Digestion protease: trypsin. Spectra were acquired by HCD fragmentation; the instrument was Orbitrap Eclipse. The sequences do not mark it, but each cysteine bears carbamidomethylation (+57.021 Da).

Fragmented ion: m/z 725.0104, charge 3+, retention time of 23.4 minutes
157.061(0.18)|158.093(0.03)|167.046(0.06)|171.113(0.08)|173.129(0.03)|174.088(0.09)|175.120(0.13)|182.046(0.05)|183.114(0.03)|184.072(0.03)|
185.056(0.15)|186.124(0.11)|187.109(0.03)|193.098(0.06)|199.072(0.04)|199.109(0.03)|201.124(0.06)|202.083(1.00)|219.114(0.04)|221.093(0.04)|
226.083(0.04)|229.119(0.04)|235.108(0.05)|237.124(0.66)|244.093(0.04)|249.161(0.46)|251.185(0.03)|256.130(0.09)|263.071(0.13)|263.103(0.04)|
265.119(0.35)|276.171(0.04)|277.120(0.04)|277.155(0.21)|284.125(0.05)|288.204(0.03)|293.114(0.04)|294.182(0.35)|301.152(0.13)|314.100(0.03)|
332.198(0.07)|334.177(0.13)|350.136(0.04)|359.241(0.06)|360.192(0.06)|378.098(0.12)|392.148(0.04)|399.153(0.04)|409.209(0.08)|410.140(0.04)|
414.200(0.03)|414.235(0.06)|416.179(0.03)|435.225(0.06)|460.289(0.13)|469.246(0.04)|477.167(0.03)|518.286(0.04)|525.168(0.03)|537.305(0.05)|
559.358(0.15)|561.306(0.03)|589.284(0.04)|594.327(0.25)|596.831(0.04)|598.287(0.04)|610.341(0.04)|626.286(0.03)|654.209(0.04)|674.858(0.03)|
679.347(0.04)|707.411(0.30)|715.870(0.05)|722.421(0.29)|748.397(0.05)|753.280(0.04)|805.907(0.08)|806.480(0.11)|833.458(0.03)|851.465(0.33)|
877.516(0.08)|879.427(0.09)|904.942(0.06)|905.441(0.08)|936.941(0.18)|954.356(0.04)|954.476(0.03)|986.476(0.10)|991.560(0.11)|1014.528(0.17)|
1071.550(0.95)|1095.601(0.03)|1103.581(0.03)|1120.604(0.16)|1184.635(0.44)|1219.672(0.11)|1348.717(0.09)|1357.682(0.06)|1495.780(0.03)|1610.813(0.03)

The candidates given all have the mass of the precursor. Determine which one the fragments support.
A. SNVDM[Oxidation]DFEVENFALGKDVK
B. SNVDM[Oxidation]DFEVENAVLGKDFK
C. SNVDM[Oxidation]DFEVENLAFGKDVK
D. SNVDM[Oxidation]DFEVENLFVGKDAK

Final answer: B, SNVDM[Oxidation]DFEVENAVLGKDFK. A count of matched b and y ions gives 18 for A, 24 for B, 18 for C and 19 for D.

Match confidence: very high
Peak assignments: {"a2": 174.088, "b2-H2O": 184.072, "b2-NH3": 185.056, "b2": 202.083, "y2-H2O": 276.171, "y2-NH3": 277.155, "b3-NH3": 284.125, "y2": 294.182, "b3": 301.152, "int(DM[Oxidation]D)": 378.098, "int(DFE)": 392.148, "b4-NH3": 399.153, "y3": 409.209, "int(M[Oxidation]DF)": 410.140, "int(VENA)": 414.200, "int(LGKD)": 414.235, "b4": 416.179, "int(VDM[Oxidation]D)": 477.167, "int(DM[Oxidation]DF)": 525.168, "y4": 537.305, "y5": 594.327, "y11++": 610.341, "y12++": 674.858, "y6": 707.411, "y13++": 748.397, "y14++": 805.907, "y7": 806.480, "y8": 877.516, "y15++": 879.427, "y16-CH4SO++": 904.942, "y16-CH4SO++ isotope": 905.441, "y16++": 936.941, "b8": 954.356, "y17-CH4SO++": 954.476, "y17++": 986.476, "y9": 991.560, "y10-NH3": 1103.581, "y10": 1120.604, "y11": 1219.672, "y12": 1348.717, "y13": 1495.780, "y14": 1610.813}